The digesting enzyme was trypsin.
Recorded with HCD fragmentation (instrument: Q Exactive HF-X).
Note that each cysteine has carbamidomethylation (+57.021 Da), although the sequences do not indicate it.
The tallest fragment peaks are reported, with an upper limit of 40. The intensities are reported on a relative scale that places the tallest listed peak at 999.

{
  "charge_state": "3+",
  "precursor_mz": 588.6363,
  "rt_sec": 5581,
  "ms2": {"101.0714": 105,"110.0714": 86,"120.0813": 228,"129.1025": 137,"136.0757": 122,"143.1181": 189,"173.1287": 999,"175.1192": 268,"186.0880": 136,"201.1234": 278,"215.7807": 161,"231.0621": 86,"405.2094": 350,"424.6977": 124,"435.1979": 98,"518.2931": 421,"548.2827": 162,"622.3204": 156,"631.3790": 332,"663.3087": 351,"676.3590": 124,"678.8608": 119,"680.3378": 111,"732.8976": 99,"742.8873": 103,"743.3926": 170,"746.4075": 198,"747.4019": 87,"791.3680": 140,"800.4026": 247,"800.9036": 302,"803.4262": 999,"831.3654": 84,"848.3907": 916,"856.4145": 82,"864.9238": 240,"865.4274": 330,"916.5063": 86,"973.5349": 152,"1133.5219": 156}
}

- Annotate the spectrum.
  175.1192 -> y1; 405.2094 -> y3; 518.2931 -> y4; 631.3790 -> y5; 746.4075 -> y6; 803.4262 -> y7; 916.5063 -> y8; 973.5349 -> y9; 435.1979 -> b3; 548.2827 -> b4; 663.3087 -> b5; 791.3680 -> b6; 848.3907 -> b7; 424.6977 -> b7++; 1133.5219 -> b10; 831.3654 -> b7-NH3; 186.0880 -> QG internal; 101.0714 -> Q immonium; 136.0757 -> Y immonium

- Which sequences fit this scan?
  RYDLDQGLGDLLTER (secure)